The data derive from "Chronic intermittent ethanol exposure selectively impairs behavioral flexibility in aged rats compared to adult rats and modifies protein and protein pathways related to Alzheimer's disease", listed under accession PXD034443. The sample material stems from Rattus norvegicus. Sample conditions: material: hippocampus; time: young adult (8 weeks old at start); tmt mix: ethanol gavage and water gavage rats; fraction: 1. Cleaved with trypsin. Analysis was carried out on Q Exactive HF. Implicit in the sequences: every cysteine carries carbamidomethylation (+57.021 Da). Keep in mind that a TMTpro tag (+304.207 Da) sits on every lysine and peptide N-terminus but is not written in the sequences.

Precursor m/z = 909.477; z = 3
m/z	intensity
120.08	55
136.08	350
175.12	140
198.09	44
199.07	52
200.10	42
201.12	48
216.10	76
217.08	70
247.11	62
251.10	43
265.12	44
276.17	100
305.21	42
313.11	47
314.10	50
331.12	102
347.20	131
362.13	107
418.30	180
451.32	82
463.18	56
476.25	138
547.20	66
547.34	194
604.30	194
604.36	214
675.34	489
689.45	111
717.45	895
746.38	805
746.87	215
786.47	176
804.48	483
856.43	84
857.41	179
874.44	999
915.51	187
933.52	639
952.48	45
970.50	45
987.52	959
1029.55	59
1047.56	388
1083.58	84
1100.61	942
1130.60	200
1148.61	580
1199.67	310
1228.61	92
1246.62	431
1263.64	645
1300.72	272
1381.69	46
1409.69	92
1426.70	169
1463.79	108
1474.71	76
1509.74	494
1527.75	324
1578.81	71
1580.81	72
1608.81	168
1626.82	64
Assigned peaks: 136.08 -> imm(Y) | 175.12 -> y1 | 198.09 -> internal-NT-H2O | 199.07 -> internal-SE-H2O | 200.10 -> internal-QA | 201.12 -> internal-LS | 216.10 -> internal-NT | 217.08 -> internal-SE | 247.11 -> internal-YT-H2O | 265.12 -> internal-YT | 276.17 -> y2 | 305.21 -> tag ion | 313.11 -> internal-SEN-H2O | 331.12 -> internal-SEN | 347.20 -> y3 | 418.30 -> b1 | 476.25 -> y4 | 547.34 -> b2 | 604.30 -> y5 | 604.36 -> b3 | 675.34 -> y6 | 689.45 -> a4 | 717.45 -> b4 | 746.38 -> y7 | 786.47 -> b5-H2O | 804.48 -> b5 | 856.43 -> y8-H2O | 857.41 -> y8-NH3 | 874.44 -> y8 | 915.51 -> b6-H2O | 933.52 -> b6 | 970.50 -> y9-NH3 | 987.52 -> y9 | 1029.55 -> b7-H2O | 1047.56 -> b7 | 1083.58 -> y10-NH3 | 1100.61 -> y10 | 1130.60 -> b8-H2O | 1148.61 -> b8 | 1199.67 -> y11 | 1246.62 -> b9-NH3 | 1263.64 -> b9 | 1300.72 -> y12 | 1409.69 -> b10-NH3 | 1426.70 -> b10 | 1463.79 -> y13 | 1509.74 -> b11-H2O | 1527.75 -> b11 | 1578.81 -> y14 | 1608.81 -> b12-H2O | 1626.82 -> b12
Best candidate: LEGLSENTDYTVLLQAAQEATR (confidence 99%)
Modifications: only the fixed ones | Bond coverage: 21 of 21 | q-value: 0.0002 | Species: Rattus norvegicus | Residues the ladder does not order: none